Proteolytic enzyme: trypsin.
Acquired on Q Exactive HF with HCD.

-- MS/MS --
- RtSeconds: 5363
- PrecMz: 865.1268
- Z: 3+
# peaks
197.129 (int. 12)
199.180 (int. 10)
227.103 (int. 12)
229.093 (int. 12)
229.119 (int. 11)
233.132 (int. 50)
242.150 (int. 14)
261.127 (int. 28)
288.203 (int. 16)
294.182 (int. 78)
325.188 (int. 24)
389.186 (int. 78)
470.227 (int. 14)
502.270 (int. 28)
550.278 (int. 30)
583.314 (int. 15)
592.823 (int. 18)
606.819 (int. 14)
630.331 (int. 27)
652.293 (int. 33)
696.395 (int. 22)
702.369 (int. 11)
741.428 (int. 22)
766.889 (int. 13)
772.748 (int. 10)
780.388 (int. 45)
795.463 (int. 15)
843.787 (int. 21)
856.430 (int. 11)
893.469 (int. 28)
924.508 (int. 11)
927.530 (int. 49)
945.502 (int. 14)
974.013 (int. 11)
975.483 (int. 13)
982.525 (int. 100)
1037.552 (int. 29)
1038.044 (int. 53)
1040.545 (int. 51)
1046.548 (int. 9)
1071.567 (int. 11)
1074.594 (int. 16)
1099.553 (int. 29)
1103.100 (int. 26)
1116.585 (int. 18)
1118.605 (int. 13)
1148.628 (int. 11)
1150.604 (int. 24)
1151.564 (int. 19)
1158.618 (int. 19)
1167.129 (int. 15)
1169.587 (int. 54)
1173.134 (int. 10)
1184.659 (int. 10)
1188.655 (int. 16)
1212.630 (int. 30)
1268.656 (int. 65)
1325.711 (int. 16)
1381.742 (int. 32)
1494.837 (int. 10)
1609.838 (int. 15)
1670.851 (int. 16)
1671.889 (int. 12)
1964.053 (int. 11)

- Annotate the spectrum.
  [(294.18, "y2 +FK"), (652.29, "y5 +NED"), (780.39, "y6 +K"), (893.47, "y7 +I"), (1040.55, "y8 +F"), (1169.59, "y9 +E"), (1268.66, "y10 +V"), (1381.74, "y11 +I"), (1494.84, "y12 +I"), (1609.84, "y13 +D"), (1964.05, "y16 +PEK"), (982.53, "y16^2"), (1046.55, "y17^2 +Q"), (1103.10, "y18^2 +I"), (1167.13, "y19^2 +Q"), (261.13, "b2 +M(+15.99)L"), (389.19, "b3 +Q"), (502.27, "b4 +I"), (630.33, "b5 +Q"), (856.43, "b7 +PE"), (1099.55, "b9 +KD"), (550.28, "b9^2"), (1212.63, "b10 +I"), (606.82, "b10^2"), (1325.71, "b11 +I"), (1150.60, "b19^2"), (1151.56, "y9-18"), (974.01, "y16-17^2"), (1037.55, "y17-18^2"), (1038.04, "y17-17^2"), (1158.62, "y19-17^2"), (197.13, "b2-64"), (325.19, "b3-64"), (1148.63, "b10-64"), (233.13, "a2"), (227.10, "int(PE)"), (229.12, "int(DI)"), (242.15, "int(LQ)"), (470.23, "int(PEKD)"), (583.31, "int(PEKDI)"), (696.40, "int(PEKDII)")]

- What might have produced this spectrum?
  M(+15.99)LQIQPEKDIIVEFIKNEDFK
Certainty: 0.99

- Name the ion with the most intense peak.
  m/z 982.525 represents y16^2, namely the last 16 residues (PEKDIIVEFIKNEDFK), charge 2+.

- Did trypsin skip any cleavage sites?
  Missed sites: 2, after K8 and K16.

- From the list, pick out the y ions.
  y2, y5, y6, y7, y8, y9, y10, y11, y12, y13, y16, y17, y18 and y19.

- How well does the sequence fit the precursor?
  The calculated m/z is 865.1243, so the error is +2.9 ppm.